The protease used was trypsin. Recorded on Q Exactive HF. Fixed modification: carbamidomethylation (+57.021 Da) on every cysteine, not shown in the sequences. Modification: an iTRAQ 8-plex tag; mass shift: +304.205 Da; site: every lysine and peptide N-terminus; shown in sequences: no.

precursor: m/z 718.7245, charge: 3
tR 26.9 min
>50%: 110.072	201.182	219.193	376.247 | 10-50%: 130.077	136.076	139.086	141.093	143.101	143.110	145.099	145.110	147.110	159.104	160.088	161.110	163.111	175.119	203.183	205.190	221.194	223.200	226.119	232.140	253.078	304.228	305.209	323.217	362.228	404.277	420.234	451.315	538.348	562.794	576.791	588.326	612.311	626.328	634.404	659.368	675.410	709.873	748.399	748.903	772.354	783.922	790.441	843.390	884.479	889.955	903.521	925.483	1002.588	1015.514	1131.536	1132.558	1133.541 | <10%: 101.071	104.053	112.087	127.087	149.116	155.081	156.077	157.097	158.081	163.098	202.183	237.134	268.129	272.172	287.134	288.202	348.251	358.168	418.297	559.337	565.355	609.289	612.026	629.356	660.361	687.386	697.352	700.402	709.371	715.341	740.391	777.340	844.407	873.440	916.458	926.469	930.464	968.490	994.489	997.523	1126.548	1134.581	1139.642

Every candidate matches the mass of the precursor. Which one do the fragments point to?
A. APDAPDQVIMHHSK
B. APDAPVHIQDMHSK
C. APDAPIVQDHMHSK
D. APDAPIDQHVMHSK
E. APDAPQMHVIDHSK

Option E, APDAPQMHVIDHSK.

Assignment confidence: 0.99
Matched peaks:
101.071 imm Q
104.053 imm M
110.072 imm H
348.251 a1
376.247 b1
451.315 y1
538.348 y2
576.791 b8^2
588.326 b3
626.328 b9^2
659.368 b4
675.410 y3
740.391 b11^2
748.399 y10^2
748.903 y10^2 isotope
783.922 y11^2
790.441 y4
884.479 b6
889.955 y13^2
903.521 y5
997.523 b7-H2O
1002.588 y6
1015.514 b7
1134.581 b8-H2O
1139.642 y7